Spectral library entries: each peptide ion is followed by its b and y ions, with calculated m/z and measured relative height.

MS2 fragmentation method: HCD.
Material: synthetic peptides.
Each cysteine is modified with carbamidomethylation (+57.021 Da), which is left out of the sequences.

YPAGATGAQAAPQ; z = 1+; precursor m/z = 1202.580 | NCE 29
-----
* 147.0764 (1) <y1>
* 244.1292 (38) <y2>
* 261.1234 (3) <b2>
* 315.1663 (7) <y3>
* 332.1605 (3) <b3>
* 389.1819 (2) <b4>
* 460.2191 (13) <b5>
* 514.2620 (4) <y5>
* 561.2667 (11) <b6>
* 618.2882 (10) <b7>
* 689.3253 (24) <b8>
* 743.3682 (3) <y8>
* 817.3839 (34) <b9>
* 888.4210 (48) <b10>
* 959.4581 (100) <b11>
* 1039.5167 (4) <y12>
* 1056.5109 (3) <b12>
-----

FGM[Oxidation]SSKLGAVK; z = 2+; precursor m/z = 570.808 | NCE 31
-----
* 147.1128 (98) <y1>
* 205.0972 (27) <b2>
* 244.1656 (5) <y5^2+>
* 246.1812 (28) <y2>
* 317.2183 (6) <y3>
* 352.1326 (23) <b3>
* 374.2398 (22) <y4>
* 395.2451 (4) <y8^2+>
* 439.1646 (5) <b4>
* 468.7628 (53) <y9^2+>
* 487.3239 (17) <y5>
* 497.2735 (100) <y10^2+>
* 615.4188 (11) <y6>
* 702.4509 (23) <y7>
* 767.3756 (6) <b7>
* 789.4828 (57) <y8>
* 824.3971 (7) <b8>
* 895.4342 (22) <b9>
* 936.5182 (7) <y9>
* 993.5397 (14) <y10>
* 994.5026 (18) <b10>
-----

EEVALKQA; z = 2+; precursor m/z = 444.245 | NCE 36
-----
* 218.1135 (54) <y2>
* 259.0925 (69) <b2>
* 346.2085 (100) <y3>
* 358.1609 (10) <b3>
* 429.1980 (5) <b4>
* 459.2926 (35) <y4>
* 530.3297 (42) <y5>
* 629.3981 (12) <y6>
* 670.3770 (3) <b6>
-----

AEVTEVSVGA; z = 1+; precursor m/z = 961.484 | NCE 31
-----
* 201.0870 (58) <b2>
* 246.1448 (13) <y3>
* 300.1554 (59) <b3>
* 401.2031 (41) <b4>
* 432.2453 (7) <y5>
* 530.2457 (100) <b5>
* 629.3141 (29) <b6>
* 716.3461 (20) <b7>
* 890.4465 (18) <y9>
-----

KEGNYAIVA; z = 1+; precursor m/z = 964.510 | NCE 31
-----
* 258.1448 (6) <b2>
* 429.2092 (12) <b4>
* 592.2725 (21) <b5>
* 663.3097 (76) <b6>
* 776.3937 (100) <b7>
* 875.4622 (70) <b8>
-----